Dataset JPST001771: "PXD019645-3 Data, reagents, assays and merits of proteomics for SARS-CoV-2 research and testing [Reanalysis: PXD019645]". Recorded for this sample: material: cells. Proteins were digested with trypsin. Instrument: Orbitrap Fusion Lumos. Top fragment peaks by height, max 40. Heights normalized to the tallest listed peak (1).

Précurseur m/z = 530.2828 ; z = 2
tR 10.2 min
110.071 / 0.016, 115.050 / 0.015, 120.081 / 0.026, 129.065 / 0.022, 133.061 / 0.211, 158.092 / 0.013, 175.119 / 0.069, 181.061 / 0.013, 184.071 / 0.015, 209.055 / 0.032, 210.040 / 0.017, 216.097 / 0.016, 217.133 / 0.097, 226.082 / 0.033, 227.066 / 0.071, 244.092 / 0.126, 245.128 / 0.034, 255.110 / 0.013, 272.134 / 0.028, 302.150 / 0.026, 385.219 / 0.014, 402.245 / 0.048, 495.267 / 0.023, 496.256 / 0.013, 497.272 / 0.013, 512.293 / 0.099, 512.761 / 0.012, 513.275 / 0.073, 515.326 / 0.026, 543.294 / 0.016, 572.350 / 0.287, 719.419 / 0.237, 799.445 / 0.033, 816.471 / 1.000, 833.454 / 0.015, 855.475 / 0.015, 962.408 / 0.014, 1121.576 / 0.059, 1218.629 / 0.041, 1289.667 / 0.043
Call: DQPFGIQVR (confidence 99%)
Modified residues: none; Error: +0.1 ppm; Explained intensity: 73%; Backbone bonds with an ion: 6 of 8; Observed mass: 1058.551 Da
Peak identities: immonium F 120.081, y1-NH3 158.092, y1 175.119, a2 216.097, int(PF-CO) 217.133, b2-H2O 226.082, b2-NH3 227.066, b2 244.092, int(PF) 245.128, int(PFG) 302.150, y3-NH3 385.219, y3 402.245, y4 515.326, int(PFGIQ) 543.294, y5 572.350, y6 719.419, y7-NH3 799.445, y7 816.471